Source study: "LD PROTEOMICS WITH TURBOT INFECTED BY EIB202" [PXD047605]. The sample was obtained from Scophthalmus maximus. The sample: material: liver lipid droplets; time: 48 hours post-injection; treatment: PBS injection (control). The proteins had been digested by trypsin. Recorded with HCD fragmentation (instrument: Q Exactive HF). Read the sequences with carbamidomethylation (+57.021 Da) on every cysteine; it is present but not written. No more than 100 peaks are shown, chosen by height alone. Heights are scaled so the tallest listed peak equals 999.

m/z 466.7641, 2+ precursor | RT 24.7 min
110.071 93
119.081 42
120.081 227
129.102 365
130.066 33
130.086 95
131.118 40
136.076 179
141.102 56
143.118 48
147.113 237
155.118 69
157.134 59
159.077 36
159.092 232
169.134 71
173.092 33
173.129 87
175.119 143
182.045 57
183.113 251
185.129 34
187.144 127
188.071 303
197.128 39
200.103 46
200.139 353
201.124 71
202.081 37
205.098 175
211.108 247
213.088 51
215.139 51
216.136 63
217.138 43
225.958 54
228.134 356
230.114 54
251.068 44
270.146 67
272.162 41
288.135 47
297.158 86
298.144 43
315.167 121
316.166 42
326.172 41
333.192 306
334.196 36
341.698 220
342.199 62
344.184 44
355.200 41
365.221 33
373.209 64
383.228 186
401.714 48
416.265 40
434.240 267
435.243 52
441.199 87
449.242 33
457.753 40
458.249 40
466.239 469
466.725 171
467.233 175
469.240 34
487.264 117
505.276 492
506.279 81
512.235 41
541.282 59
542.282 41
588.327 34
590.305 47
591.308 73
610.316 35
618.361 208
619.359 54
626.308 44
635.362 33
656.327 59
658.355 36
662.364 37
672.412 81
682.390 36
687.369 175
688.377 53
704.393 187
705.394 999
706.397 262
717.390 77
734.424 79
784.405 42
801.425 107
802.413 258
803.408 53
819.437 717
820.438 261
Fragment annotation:
y1 +K	147.113
y2 +W	333.192
y3 +T	434.240
y4 +A	505.276
y5 +L	618.361
y6 +S	705.394
y7 +N	819.437
b2 +LN	228.134
b3 +S	315.167
y1-H2O	129.102
y1-NH3	130.086
y2-NH3	316.166
y4-H2O	487.264
y7-H2O	801.425
y7-NH3	802.413
b2-NH3	211.108
b3-H2O	297.158
b3-NH3	298.144
a2	200.139
parent-NH3^2+	458.249
int(LA-CO)	157.134
int(AT)	173.092
int(SL-CO)	173.129
int(SL-H2O)	183.113
int(LA)	185.129
int(SL)	201.124
int(NS)	202.081
int(SLA)	272.162
int(TW)	288.135
int(SLAT)	373.209
immonium W	159.092
y2 iso1	334.196
y3 iso1	435.243
y4 iso1	506.279
y5 iso1	619.359
y6 iso1	706.397
y7 iso1	820.438
Top hit: LNSLATWK - very strong
Calculated mass: 931.5127 Da; Mass error: +1.0 ppm; Intensity explained: 58%; Backbone bonds with an ion: 7 of 7; Observed mass: 931.514 Da; Residues whose order the peaks leave open: none